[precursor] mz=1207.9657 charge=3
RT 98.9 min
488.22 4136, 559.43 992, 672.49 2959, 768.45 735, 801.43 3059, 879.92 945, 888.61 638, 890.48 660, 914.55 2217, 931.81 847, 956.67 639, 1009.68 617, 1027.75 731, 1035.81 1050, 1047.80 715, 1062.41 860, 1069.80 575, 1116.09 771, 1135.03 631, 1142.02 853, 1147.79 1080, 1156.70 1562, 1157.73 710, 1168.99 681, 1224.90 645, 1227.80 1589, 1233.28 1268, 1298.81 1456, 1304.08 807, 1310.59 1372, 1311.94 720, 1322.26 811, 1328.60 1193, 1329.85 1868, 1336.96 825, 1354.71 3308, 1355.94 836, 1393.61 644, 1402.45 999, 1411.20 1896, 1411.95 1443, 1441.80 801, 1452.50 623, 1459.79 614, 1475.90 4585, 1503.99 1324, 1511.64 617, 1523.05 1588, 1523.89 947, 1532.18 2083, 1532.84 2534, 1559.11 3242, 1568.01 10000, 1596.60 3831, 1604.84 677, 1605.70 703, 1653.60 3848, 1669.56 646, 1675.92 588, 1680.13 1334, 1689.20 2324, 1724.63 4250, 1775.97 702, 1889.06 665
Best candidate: GNYSERVGAGAPVYLAAVLEYLTAEILELAGNAAR
Conf.: 0.99
Modified residues: none | Molecular formula: C162H257N43O51 | Precursor error: -2.4 ppm | Explained intensity: 68% | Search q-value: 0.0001 | Measured neutral mass: 3620.875 Da
Peaks accounted for:
488.22 y5
559.43 y6 +A
672.49 y7 +L
801.43 y8 +E
914.55 y9 +L
1027.75 y10 +I
1156.70 y11 +E
1227.80 y12 +A
1441.80 y14 +LT
1604.84 y15 +Y
1062.41 b11
1775.97 b18
888.61 b18++
1889.06 b19 +L
1147.79 b22++ +EYL
1354.71 b26++
1411.20 b27++ +L
1475.90 b28++ +E
1532.18 b29++ +L
1568.01 b30++ +A
1596.60 b31++ +G
1653.60 b32++ +N
1689.20 b33++ +A
1724.63 b34++ +A
1035.81 y20-H2O++
1224.90 b24-H2O++
1402.45 b27-H2O++
1559.11 b30-H2O++
1680.13 b33-H2O++
1157.73 y11 M+1

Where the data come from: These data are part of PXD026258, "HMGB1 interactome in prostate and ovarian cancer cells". The sample originates from Homo sapiens. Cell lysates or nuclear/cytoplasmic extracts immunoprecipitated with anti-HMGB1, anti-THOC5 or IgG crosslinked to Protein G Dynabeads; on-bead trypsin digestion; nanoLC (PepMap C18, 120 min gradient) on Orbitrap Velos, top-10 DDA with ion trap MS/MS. Recorded for this sample: material: cancer cells. Proteins were digested with trypsin. Instrument: LTQ Orbitrap Velos; fragmentation: CID. Fragments were measured at unit resolution, so match them within 0.5 m/z.